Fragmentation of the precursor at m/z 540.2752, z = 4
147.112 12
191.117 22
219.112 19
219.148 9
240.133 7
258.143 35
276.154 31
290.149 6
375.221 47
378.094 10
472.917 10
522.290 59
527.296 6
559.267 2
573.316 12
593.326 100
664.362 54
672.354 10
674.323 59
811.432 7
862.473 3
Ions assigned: 147.11 -> y1, 191.12 -> int(FA-CO), 219.11 -> int(FA), 258.14 -> y2-H2O, 276.15 -> y2, 290.15 -> int(FAA), 375.22 -> y3, 378.09 -> int(M[Oxidation]DD), 522.29 -> y4, 559.27 -> b5, 593.33 -> y5, 664.36 -> y6, 672.35 -> b6, 674.32 -> b12(2+), 811.43 -> y7
Likeliest peptide: ATKEQ[Deamidated]LKAVM[Oxidation]DDFAAFVEK
Confidence in the match: fairly confident, 90%
Not ruled out: none
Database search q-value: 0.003
Taxon: Homo sapiens
Precursor neutral mass: 2157.072 Da
Order taken from the database: A1-Q5, K7-D12

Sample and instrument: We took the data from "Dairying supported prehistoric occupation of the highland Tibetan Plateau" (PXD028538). Sampled organism(s): Homo sapiens. Conditions of this sample: extract: SP3 protein extraction, tryptic peptides. The protein sample was treated with trypsin for digestion. Acquisition instrument: Q Exactive.